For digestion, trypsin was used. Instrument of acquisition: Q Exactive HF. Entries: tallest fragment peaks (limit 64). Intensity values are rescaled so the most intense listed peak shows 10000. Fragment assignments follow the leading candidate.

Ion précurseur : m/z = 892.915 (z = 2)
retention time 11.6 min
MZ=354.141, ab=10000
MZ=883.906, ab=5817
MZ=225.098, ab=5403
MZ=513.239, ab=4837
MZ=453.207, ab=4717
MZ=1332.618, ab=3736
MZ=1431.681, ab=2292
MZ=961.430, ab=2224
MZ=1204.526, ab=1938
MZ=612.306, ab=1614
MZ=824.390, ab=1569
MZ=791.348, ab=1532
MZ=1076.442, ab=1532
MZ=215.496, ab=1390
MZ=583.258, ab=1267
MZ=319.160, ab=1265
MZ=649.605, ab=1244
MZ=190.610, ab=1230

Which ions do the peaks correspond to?
319.160 -> y3, 513.239 -> y5, 612.306 -> y6, 961.430 -> y9, 1204.526 -> y11, 1332.618 -> y12, 1431.681 -> y13, 225.098 -> b2, 354.141 -> b3, 453.207 -> b4, 824.390 -> b7, 791.348 -> b14^2+, 883.906 -> parent-18^2+

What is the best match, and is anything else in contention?
SHEVKQDGYEVGHDGK 0.99

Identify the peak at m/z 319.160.
m/z 319.160 = y3; the last 3 residues (DGK), charge 1+.